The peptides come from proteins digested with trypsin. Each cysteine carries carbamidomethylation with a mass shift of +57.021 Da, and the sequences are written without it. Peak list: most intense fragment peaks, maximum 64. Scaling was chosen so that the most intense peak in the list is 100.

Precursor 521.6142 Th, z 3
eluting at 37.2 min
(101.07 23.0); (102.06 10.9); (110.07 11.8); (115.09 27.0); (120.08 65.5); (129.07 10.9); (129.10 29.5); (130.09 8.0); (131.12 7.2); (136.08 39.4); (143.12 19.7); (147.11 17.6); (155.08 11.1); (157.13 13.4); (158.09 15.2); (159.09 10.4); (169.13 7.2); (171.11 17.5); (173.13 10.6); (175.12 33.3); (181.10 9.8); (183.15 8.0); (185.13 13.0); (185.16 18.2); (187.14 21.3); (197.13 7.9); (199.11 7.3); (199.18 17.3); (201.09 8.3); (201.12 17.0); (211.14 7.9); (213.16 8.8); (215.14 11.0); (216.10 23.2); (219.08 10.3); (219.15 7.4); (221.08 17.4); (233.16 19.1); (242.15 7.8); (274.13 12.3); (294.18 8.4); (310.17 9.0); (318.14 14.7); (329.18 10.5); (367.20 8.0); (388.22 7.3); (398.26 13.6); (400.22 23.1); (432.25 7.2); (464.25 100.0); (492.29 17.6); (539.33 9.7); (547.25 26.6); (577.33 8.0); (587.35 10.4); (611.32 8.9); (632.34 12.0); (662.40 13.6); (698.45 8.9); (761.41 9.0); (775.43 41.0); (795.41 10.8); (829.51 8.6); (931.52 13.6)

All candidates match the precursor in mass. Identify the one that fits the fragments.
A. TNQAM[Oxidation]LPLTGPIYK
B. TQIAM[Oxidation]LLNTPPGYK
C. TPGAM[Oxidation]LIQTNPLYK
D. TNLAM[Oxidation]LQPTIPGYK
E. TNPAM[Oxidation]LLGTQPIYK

Candidate D: TNLAM[Oxidation]LQPTIPGYK.

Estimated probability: 0.99
Annotation:
* 101.07 = immonium Q
* 129.10 = y1-H2O
* 130.09 = y1-NH3
* 136.08 = immonium Y
* 147.11 = y1
* 216.10 = b2
* 310.17 = y2
* 318.14 = internal-PGY
* 329.18 = b3
* 367.20 = y3
* 388.22 = y7++
* 400.22 = b4
* 464.25 = y4
* 547.25 = b5
* 577.33 = y5
* 775.43 = y7